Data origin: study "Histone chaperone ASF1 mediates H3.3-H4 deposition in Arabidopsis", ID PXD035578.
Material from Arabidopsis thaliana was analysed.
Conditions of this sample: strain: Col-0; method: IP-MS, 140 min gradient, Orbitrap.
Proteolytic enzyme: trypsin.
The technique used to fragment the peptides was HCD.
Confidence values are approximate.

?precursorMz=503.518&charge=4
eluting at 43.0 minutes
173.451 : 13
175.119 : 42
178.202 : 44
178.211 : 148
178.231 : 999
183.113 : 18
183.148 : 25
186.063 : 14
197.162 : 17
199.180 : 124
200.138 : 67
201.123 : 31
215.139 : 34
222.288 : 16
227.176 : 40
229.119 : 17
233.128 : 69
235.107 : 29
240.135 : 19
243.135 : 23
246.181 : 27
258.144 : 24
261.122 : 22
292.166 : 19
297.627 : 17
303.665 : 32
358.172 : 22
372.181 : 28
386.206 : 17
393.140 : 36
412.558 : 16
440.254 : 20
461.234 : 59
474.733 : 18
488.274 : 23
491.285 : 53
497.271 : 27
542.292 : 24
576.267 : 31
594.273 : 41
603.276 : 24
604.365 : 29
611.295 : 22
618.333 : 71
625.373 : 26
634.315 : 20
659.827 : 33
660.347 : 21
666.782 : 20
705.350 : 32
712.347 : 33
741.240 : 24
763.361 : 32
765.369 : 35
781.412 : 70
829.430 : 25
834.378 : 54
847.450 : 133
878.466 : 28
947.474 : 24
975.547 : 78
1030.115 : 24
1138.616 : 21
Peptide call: LKNDYAAPYKGEGLSGTVK
ID confidence: 99%
PTMs: none; Chemical formula: C90H143N23O29; Monoisotopic mass: 2010.0422 Da; Matched intensity: 16%; Precursor neutral mass: 2010.043 Da; Residues the ladder does not order: L1-Y5, G11-G13, S15-T17, V18-K19
Fragment assignments: 246.18: y2; 412.56: y12^3; 488.27: y10^2; 491.29: y5; 604.37: y6; 618.33: y12^2; 634.32: b5; 705.35: b6; 829.43: y9-H2O; 847.45: y9; 975.55: y10; 1138.62: y11